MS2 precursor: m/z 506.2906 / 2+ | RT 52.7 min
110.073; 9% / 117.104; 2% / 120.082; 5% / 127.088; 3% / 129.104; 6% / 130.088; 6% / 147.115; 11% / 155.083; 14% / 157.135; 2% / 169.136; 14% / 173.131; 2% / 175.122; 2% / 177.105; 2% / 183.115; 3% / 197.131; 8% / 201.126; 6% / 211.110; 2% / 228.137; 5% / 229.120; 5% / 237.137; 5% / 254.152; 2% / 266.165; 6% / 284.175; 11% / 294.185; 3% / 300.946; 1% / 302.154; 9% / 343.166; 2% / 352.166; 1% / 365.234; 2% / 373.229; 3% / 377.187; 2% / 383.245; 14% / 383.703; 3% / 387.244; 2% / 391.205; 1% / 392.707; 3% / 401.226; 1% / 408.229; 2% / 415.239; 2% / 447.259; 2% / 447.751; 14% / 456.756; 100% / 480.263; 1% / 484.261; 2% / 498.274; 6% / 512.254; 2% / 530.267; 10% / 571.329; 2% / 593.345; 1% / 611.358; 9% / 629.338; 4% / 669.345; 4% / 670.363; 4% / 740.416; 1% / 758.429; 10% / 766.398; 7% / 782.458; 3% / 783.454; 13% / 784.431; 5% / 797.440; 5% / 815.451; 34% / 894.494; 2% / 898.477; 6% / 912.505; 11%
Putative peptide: VPGFIDVHK
Estimated probability: 0.99
Molecular formula: C48H74N12O12
Calculated monoisotopic mass: 1010.5549 Da
Intensity explained: 81%
Backbone bonds with an ion: 8 of 8
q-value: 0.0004
Neutral mass: 1010.567 Da
Cleavage: one end was not made by the enzyme
Order taken from the database: none
What each peak is: 456.756 is y8(2+), 815.451 is y7, 447.751 is y8-H2O(2+), 169.136 is a2, 155.083 is internal PG, 383.245 is y3, 912.505 is y8, 147.115 is y1, 284.175 is y2, 530.267 is internal PGFID, 758.429 is y6, 611.358 is y5, 302.154 is internal PGF, 110.073 is H immonium, 197.131 is b2, 129.104 is y1-H2O, 498.274 is y4, 130.088 is y1-NH3, 201.126 is internal ID-CO, 266.165 is y2-H2O, 120.082 is F immonium, 237.137 is internal VH, 797.440 is y7-H2O, 229.120 is internal ID, 629.338 is b6, 127.088 is internal PG-CO, 373.229 is a4, 415.239 is internal PGFI, 894.494 is y8-H2O, 254.152 is b3, 365.234 is y3-H2O, 408.229 is y7(2+), 593.345 is y5-H2O, 401.226 is b4, 480.263 is y4-H2O, 352.166 is internal DVH, 740.416 is y6-H2O

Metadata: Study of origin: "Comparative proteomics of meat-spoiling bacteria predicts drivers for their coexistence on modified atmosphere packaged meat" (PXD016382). Conditions of this sample: material: bacterial cells; medium: meat simulation medium; time: exponential growth phase. Proteolysis was carried out with trypsin. Instrument: Q Exactive HF-X, HCD.